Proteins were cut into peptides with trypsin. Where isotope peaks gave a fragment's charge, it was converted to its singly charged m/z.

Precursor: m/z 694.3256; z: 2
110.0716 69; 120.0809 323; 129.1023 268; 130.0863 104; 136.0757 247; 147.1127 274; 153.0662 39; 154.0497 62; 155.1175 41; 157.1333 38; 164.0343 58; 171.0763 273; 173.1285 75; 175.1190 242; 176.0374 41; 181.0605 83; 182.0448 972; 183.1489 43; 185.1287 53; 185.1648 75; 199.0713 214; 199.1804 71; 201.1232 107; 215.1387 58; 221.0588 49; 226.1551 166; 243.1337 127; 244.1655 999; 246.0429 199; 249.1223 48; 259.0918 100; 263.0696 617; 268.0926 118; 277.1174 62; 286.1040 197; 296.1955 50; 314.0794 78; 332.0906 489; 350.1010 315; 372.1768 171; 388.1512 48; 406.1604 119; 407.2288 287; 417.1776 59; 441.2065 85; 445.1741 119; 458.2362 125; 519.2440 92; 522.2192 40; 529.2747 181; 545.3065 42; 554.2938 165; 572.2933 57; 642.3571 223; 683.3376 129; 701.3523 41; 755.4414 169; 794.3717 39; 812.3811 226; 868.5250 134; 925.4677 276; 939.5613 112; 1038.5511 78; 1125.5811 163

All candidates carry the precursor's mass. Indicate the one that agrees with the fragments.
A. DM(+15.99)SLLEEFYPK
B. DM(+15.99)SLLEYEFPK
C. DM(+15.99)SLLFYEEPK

Final answer: A, DM(+15.99)SLLEEFYPK. Matched b and y ions: 11 for A, 9 for B and 8 for C.

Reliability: 99%
Peak annotations: 147.1127 y1, 244.1655 y2, 407.2288 y3, 554.2938 y4, 683.3376 y5, 812.3811 y6, 925.4677 y7, 1038.5511 y8, 1125.5811 y9, 263.0696 b2, 350.1010 b3, 129.1023 y1-H2O, 130.0863 y1-NH3, 226.1551 y2-H2O, 794.3717 y6-H2O, 199.0713 b2-CH4SO, 286.1040 b3-CH4SO, 332.0906 b3-H2O, 445.1741 b4-H2O, 173.1285 SL-CO internal, 201.1232 SL internal, 215.1387 LE-CO internal, 243.1337 LE internal, 249.1223 EF-CO internal, 259.0918 EE internal, 277.1174 EF internal, 372.1768 LEE internal, 388.1512 EEF-H2O internal, 406.1604 EEF internal, 519.2440 LEEF internal, 120.0809 imm(F), 136.0757 imm(Y)